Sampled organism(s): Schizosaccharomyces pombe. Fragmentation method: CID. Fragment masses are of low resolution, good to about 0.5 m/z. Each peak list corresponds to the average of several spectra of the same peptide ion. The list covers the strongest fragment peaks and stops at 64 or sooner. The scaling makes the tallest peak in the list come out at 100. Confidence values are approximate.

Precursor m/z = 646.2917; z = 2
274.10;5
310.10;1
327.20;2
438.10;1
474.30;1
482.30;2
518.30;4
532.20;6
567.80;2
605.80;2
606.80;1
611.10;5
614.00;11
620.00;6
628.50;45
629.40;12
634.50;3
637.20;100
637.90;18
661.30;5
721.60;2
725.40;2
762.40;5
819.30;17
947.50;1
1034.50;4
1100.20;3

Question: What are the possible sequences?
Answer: QESQGTEEEVR
How sure: 0.99
Other candidates: none in contention

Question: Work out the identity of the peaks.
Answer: {"637.20": "parent-H2O²⁺", "819.30": "y7", "614.00": "b6-NH3", "532.20": "y4", "762.40": "y6", "661.30": "y5", "274.10": "y2", "1034.50": "y9"}

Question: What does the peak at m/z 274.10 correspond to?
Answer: m/z 274.10 is y2: the last 2 residues (VR), charge 1+.

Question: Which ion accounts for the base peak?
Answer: The peak at m/z 637.20 comes from parent-H2O²⁺, that is, the whole peptide after loss of water.

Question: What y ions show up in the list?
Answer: y2, y4, y5, y6, y7 and y9.